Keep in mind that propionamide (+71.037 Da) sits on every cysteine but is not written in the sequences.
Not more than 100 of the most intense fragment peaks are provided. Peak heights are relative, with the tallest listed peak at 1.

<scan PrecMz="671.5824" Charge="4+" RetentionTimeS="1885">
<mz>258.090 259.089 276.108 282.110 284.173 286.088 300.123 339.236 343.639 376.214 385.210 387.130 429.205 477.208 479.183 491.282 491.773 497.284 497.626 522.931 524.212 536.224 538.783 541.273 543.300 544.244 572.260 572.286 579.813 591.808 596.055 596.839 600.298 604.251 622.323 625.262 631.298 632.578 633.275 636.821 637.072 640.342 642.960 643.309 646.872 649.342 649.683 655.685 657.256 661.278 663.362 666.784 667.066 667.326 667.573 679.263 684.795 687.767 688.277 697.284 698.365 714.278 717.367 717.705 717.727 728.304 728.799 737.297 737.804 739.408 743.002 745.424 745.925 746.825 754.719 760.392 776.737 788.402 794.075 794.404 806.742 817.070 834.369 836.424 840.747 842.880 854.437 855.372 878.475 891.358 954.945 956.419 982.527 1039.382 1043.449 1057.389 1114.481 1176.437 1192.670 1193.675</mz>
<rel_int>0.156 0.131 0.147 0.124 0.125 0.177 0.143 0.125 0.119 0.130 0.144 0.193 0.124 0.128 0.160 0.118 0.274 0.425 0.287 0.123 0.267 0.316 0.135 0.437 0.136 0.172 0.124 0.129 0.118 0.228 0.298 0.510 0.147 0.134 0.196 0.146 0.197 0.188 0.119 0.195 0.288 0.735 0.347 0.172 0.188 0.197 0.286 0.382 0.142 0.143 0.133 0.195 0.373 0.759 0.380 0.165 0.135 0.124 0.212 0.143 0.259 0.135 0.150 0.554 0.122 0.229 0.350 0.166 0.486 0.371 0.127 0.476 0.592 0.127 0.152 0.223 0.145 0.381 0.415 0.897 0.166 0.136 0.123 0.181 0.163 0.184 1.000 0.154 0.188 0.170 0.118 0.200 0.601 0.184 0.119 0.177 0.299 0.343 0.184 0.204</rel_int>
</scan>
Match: ECTEGEHAEHPTVPLKDVVEQHK
Confidence: 0.99
Mods: only the fixed ones; Calculated monoisotopic mass: 2682.2708 Da; Mass error: +11.1 ppm; Protein: Tripartite motif-containing protein 2 (TRIM2, Q9C040); Residues: 140-162; Protein's organism: Homo sapiens; Measured neutral mass: 2682.300 Da; Order not shown by the fragments: E1-C2, E6-A8, P11-V13, P14-L15, E20-Q21, H22-K23
Peak labels: 284.173 y2+, 286.088 b2-H2O+, 387.130 b3-H2O+, 491.773 y8++, 497.284 y13+++, 541.273 y4+, 596.839 y10++, 640.342 y5+, 667.066 prec-H2O++++, 667.326 prec-NH3++++, 667.573 prec-NH3++++ 13C, 687.767 b12-H2O++, 698.365 y18+++, 717.367 y19+++, 739.408 y6+, 745.424 y13++, 745.925 y13++ 13C, 760.392 y20+++, 794.075 y21+++, 794.404 y21+++ 13C, 836.424 y7-H2O+, 854.437 y7+, 878.475 y15++, 982.527 y8+, 1039.382 b9-H2O+, 1057.389 b9+, 1176.437 b10-H2O+, 1192.670 y10+, 1193.675 y10+ 13C

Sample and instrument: Sample species: Homo sapiens. Conditions of this sample: material: cerebral cortex; clinical group: chronic traumatic encephalopathy; extract: sarkosyl-insoluble fraction. Proteolysis: trypsin. Measurements were performed with timsTOF Pro as the instrument.